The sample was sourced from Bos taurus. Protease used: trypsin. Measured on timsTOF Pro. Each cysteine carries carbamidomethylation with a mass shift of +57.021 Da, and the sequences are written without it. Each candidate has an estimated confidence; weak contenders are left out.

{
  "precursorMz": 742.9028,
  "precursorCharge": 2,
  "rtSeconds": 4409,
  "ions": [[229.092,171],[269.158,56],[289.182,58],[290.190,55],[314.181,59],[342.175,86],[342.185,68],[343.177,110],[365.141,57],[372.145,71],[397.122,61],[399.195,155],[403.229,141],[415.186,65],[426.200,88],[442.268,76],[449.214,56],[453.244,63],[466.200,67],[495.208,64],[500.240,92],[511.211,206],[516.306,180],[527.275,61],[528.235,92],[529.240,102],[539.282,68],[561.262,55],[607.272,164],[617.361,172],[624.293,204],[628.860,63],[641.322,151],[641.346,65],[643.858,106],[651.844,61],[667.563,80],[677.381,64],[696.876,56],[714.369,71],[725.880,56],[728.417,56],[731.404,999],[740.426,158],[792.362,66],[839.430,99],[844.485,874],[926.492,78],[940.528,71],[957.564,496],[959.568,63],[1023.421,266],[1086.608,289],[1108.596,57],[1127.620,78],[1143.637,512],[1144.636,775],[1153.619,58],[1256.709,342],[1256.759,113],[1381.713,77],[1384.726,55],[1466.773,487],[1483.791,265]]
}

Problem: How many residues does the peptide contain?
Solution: It has 14 residues.

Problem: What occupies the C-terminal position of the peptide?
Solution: Lysine, K.

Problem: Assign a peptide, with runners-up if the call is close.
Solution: NNLGELINTLNAAK, probability 99%

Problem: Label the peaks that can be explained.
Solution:
- 289.182: y3
- 403.229: y4
- 516.306: y5
- 617.361: y6
- 731.404: y7
- 844.485: y8
- 957.564: y9
- 1086.608: y10
- 1143.637: y11
- 1256.709: y12
- 628.860: y12++
- 229.092: b2
- 342.175: b3
- 399.195: b4
- 528.235: b5
- 641.322: b6
- 714.369: y7-NH3
- 940.528: y9-NH3
- 677.381: y13-NH3++
- 511.211: b5-NH3
- 624.293: b6-NH3
- 314.181: a3
- 500.240: a5

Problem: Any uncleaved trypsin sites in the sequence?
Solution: Zero.